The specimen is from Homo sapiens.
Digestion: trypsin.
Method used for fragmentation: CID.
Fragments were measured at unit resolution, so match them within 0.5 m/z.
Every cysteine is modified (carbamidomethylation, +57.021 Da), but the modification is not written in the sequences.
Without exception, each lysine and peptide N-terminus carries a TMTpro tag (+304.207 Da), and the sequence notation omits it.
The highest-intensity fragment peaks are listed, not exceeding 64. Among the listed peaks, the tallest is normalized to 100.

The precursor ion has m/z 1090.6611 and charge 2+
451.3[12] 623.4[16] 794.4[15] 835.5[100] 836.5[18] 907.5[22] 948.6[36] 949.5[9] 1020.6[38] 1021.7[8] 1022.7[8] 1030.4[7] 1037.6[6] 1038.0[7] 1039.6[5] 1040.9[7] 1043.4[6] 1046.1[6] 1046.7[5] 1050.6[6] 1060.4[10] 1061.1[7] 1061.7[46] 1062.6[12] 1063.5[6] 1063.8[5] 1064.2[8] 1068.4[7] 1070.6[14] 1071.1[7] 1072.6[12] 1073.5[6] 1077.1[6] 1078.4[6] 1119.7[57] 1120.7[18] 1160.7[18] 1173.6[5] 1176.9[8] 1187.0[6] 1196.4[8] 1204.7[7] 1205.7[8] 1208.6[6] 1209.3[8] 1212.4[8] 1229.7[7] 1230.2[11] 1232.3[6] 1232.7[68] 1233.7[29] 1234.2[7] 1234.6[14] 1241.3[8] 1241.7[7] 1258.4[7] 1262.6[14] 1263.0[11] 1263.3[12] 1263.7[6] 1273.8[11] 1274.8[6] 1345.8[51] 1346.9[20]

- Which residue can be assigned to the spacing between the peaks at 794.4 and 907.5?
  gap=113.1; residue=leucine or isoleucine (L/I); residue mass=113.1

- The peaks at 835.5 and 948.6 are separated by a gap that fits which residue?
  Gap 113.1: leucine or isoleucine (L/I), residue mass 113.1.

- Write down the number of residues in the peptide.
  It has 14 residues.

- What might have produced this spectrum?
  VFNELLVLLPDTAK - 0.99

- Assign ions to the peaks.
  y5 (835.5), b8 (1232.7), b7 (1119.7), b9 (1345.8), y7 (1061.7), b6 (1020.6), y6 (948.6), b8+i (1233.7), b5 (907.5), b9+i (1346.9), b7+i (1120.7), y5+i (836.5), y8 (1160.7), y3 (623.4), b4 (794.4), y1 (451.3), y7+i (1062.6), y9 (1273.8), y6+i (949.5), b6+i (1021.7), a8 (1204.7), y9+i (1274.8)